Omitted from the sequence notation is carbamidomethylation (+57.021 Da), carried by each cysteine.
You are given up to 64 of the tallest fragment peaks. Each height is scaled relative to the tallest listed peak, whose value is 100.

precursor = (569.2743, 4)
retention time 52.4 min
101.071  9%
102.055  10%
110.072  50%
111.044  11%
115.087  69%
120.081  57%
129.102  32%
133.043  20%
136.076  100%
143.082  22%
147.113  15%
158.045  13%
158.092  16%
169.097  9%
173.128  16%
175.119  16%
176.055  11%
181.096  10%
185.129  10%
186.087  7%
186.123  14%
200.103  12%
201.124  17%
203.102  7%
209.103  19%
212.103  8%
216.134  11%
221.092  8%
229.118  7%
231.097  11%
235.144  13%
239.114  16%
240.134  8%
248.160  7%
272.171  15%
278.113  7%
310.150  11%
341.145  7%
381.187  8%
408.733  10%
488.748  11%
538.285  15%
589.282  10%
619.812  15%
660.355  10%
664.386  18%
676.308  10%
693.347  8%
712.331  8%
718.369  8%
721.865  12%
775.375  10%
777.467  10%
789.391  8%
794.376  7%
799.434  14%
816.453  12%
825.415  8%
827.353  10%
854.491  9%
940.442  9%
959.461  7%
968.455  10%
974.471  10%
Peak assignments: immonium E 102.055, immonium H 110.072, a1 115.087, immonium F 120.081, immonium C(cam) 133.043, immonium Y 136.076, b1 143.082, y1-NH3 158.092, y1 175.119, internal HA 209.103, a2 216.134, internal TH 239.114, y2 272.171, internal THA 310.150, b3 381.187, y7++ 408.733, y8++ 488.748, y9++ 538.285, b5 589.282, y10++ 619.812, y11++ 693.347, y12++ 721.865, y7-NH3 799.434, y7 816.453, y8-NH3 959.461
Proposed peptide: (carb)-VTHAHNEGFYVCPGPHRPR, probability 85%
Modifications: carbamylation on the N-terminus
Mass error: +0.9 ppm
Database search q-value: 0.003
Precursor neutral mass: 2273.068 Da

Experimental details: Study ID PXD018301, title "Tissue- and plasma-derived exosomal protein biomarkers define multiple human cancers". Species listed for the study: Homo sapiens and Mus musculus. The study profiles the proteome of exosomes and exomeres from cancer cell lines, tissue explants, plasma and other bodily fluids to find pan-exosome markers and cancer-specific exosomal protein biomarkers. The sample: strain: Pan02 (pancreatic cancer cell line); material: exosomes from cell culture supernatant; extract: sequential ultracentrifugation, tryptic digest. Digestion protease: trypsin. Fragmentation by HCD.